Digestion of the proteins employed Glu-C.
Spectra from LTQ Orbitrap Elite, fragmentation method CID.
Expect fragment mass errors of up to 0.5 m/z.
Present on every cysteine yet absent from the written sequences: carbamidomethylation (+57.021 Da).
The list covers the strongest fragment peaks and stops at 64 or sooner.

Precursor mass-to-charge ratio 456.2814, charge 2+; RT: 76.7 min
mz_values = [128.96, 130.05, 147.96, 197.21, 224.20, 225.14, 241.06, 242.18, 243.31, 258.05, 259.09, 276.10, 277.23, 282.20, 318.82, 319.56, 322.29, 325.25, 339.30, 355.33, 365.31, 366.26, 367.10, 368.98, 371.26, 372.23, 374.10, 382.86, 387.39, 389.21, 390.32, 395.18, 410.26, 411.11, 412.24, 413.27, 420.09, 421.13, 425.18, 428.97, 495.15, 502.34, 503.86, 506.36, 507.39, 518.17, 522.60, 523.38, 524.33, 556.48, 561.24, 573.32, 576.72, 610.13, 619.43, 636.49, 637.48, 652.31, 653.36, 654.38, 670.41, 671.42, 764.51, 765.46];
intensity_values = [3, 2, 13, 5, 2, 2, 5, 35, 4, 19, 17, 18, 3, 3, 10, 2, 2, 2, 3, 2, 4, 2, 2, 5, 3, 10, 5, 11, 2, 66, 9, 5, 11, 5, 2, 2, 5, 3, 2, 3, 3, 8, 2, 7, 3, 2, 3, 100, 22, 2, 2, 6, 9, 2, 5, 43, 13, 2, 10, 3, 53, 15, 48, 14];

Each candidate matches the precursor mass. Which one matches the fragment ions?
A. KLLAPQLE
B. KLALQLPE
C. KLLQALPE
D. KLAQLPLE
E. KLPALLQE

E, i.e. KLPALLQE.

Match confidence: confident
Annotation:
y1: 147.96
b2-H2O: 224.20
b2: 242.18
y2-H2O: 258.05
y2: 276.10
b6++: 318.82
b3-NH3: 322.29
b3: 339.30
y3-H2O: 371.26
y3-NH3: 372.23
b7++: 382.86
y3: 389.21
y3 isotope: 390.32
b4: 410.26
y4: 502.34
b5-NH3: 506.36
b5-NH3 isotope: 507.39
b5: 523.38
b5 isotope: 524.33
y5: 573.32
b6-NH3: 619.43
b6: 636.49
b6 isotope: 637.48
y6-H2O: 652.31
y6-NH3: 653.36
y6-NH3 isotope: 654.38
y6: 670.41
y6 isotope: 671.42
b7: 764.51